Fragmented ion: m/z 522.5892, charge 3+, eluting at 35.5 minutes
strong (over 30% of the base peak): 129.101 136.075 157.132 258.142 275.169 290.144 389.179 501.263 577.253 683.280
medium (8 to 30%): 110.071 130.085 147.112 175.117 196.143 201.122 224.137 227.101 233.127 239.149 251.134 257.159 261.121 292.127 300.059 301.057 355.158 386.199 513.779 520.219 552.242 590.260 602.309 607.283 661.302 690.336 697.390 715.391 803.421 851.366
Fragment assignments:
147.112	y1
275.169	y2
501.263	y4
251.134	y4²⁺
602.309	y5
715.391	y6
520.219	b4
683.280	b5
851.366	b7
129.101	y1-H2O
130.085	y1-NH3
257.159	y2-H2O
258.142	y2-NH3
386.199	y3-H2O
227.101	PE internal
233.127	PY-CO internal
261.121	PY internal
292.127	YQ internal
355.158	PEQ internal
389.179	PYQ internal
552.242	PYQY internal
136.075	imm(Y)
First choice: MPYQYPALTPEQK
Probability correct: 99%
Alternatives: none in contention
PTMs: none
Calculated monoisotopic mass: 1564.7596 Da
Share of listed intensity explained: 66%
From protein: Fructose-bisphosphate aldolase A (ALDOA, P04075)
Observed mass: 1564.746 Da
Order not fixed by the main ion series: M1-Q4, P6-A7, P10-E11

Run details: Taxon: Homo sapiens. The digesting enzyme was trypsin. Fragmentation used: HCD.